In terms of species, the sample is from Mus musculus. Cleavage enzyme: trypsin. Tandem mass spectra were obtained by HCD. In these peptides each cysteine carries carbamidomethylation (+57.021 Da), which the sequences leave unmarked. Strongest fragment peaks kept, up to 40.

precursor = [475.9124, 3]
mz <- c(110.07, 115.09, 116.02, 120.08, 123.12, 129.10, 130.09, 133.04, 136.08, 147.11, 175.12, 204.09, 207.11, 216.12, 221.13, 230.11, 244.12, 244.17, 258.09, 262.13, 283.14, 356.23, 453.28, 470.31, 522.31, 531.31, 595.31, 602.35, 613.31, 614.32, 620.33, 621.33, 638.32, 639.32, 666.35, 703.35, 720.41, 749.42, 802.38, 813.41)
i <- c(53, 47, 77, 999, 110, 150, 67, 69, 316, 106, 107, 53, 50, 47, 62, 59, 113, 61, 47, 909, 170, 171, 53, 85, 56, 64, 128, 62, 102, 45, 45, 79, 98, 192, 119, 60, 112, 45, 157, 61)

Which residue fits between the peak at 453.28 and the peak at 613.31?
Delta = 160.03; match: cysteine (C) with carbamidomethylation (residue mass 160.03).

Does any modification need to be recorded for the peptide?
Yes, it carries oxidation on M9.

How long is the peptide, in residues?
Residue count: 12.

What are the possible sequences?
KQVPCFASM[+15.9949]LTK
How sure: very high, 99%
Competing matches: none

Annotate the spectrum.
120.08 [b2-H2O++]; 356.23 [b3]; 129.10 [y1-H2O]; 595.31 [y5]; 666.35 [y6]; 147.11 [y1]; 613.31 [b5]; 133.04 [immonium C(cam)]; 130.09 [y1-NH3]; 531.31 [y5-CH4SO]; 602.35 [y6-CH4SO]; 813.41 [y7]; 453.28 [b4]; 749.42 [y7-CH4SO]

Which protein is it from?
Caspase-6 (Casp6, O08738), residues 255 to 266.

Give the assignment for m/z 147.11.
m/z 147.11 represents y1, namely the last residue (K), charge 1+.

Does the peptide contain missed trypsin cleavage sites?
The enzyme failed to cut after K1, giving a count of 1.